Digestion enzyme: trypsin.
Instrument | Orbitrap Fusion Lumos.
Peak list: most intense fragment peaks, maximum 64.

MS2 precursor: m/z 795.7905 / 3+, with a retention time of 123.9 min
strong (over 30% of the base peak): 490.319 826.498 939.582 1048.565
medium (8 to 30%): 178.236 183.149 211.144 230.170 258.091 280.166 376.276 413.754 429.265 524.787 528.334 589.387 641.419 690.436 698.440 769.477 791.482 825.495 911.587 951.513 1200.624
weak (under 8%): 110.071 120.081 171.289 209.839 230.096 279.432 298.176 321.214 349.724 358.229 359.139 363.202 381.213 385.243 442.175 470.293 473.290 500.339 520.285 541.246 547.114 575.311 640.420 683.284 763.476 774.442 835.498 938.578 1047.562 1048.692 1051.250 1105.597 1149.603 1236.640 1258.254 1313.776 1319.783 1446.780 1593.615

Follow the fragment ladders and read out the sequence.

The precursor is at m/z 795.7905, its charge is 3+, and its neutral mass is 2384.350 Da.

y-ion series, C-terminus onward, starting at 19.018 (water plus a proton):
y1 376.276: +357.258 = K(+229.16)
y2 490.319: +114.043 = N
y3 589.387: +99.068 = V
y4 690.436: +101.049 = T
y5 791.482: +101.046 = T
y6 951.513: +160.031 = C(+57.02)
y7 1048.565: +97.052 = P
y8 1149.603: +101.038 = T
y9 1236.640: +87.037 = S
y11 1446.780: +210.140 = a gap consistent with L/I + P
Going from the last y ion to the whole peptide (MH+): 938.58 = a stretch of undetermined residues

b ladder, read from the N-terminal end, beginning with a proton (1.007):
b1 358.229: +357.222 = Q with the terminal +229.16
b2 429.265: +71.036 = A
b3 528.334: +99.069 = V
b4 641.419: +113.085 = L/I
b5 698.440: +57.021 = G
b6 769.477: +71.037 = A
b7 826.498: +57.021 = G
b8 939.582: +113.084 = L/I

The steps fix (tmt)-QAVLGAGL[gap 210.140]STPC(cam)TTVNK(tmt), where a mass stands for residues that they leave open. Leu and Ile weigh the same, so both are written L.

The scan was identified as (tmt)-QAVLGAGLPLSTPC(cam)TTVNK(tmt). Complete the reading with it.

210.140 Da is PL, whose residues add up to 210.137.
Whole peptide: calculated 2384.350 Da, measured 2384.350.

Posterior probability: 99%
Annotated peaks: 826.498 [b7+] | 939.582 [b8+] | 1048.565 [y7+] | 490.319 [y2+] | 528.334 [b3+] | 911.587 [a8+] | 791.482 [y5+] | 230.170 [intact tag] | 698.440 [b5+] | 280.166 [int. PLS-H2O] | 641.419 [b4+] | 769.477 [b6+] | 183.149 [int. LP-CO] | 589.387 [y3+] | 376.276 [y1+] | 690.436 [y4+] | 524.787 [y7++] | 211.144 [int. LP] | 429.265 [b2+] | 258.091 [int. PC(cam)] | 951.513 [y6+] | 1236.640 [y9+] | 358.229 [b1+] | 298.176 [int. PLS] | 1446.780 [y11+] | 230.096 [int. PC(cam)-CO] | 359.139 [int. TPC(cam)] | 1149.603 [y8+] | 1319.783 [b12-H2O+] | 473.290 [y2-NH3+] | 500.339 [a3+] | 575.311 [y8++]